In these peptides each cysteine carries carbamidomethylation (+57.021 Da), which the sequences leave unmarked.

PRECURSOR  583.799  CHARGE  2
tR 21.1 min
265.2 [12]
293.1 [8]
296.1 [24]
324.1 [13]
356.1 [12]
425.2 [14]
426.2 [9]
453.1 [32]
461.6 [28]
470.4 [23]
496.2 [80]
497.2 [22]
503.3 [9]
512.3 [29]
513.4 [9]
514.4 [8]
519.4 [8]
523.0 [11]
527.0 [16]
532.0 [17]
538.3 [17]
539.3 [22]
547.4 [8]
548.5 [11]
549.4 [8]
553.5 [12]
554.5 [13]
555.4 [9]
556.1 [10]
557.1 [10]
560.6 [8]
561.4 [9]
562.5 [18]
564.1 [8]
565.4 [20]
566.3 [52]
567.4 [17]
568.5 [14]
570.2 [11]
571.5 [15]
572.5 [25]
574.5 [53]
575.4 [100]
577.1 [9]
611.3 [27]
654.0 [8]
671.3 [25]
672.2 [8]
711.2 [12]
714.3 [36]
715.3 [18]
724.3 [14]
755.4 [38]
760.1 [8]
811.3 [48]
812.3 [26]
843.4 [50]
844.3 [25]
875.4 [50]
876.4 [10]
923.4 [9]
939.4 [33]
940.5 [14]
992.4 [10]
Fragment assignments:
| m/z | ion |
|---|---|
| 496.2 | y4 |
| 574.5 | precursor-H2O 2+ |
| 811.3 | y7 |
| 939.4 | y8 |
| 611.3 | y5 |
| 812.3 | y7 M+1 |
| 671.3 | b6 |
| 470.4 | y8 2+ |
| 497.2 | y4 M+1 |
| 538.3 | b5-H2O |
| 940.5 | y8 M+1 |
| 425.2 | b4-H2O |
| 724.3 | y6 |
| 356.1 | b3 |
| 992.4 | b9 |
| 672.2 | b6 M+1 |
Candidates:
- NLQSLDPSHR - 0.99
Matched intensity: 32% | Bond coverage: 6 of 9 | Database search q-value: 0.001 | Taxon: Mus musculus | Precursor neutral mass: 1165.583 Da | Residues whose order the peaks leave open: N1-L2, P7-H9

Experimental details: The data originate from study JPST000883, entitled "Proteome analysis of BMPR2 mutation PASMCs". Material from Mus musculus was analysed. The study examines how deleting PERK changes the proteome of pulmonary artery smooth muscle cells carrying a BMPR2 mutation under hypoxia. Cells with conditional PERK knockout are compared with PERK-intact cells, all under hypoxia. Sample details: material: pulmonary artery smooth muscle cells; genotype: BMPR2 mutant, PERK conditional knockout; treatment: hypoxia. Enzyme used for proteolysis: trypsin. Recorded on Orbitrap Fusion ETD. Fragment masses are of low resolution, good to about 0.5 m/z.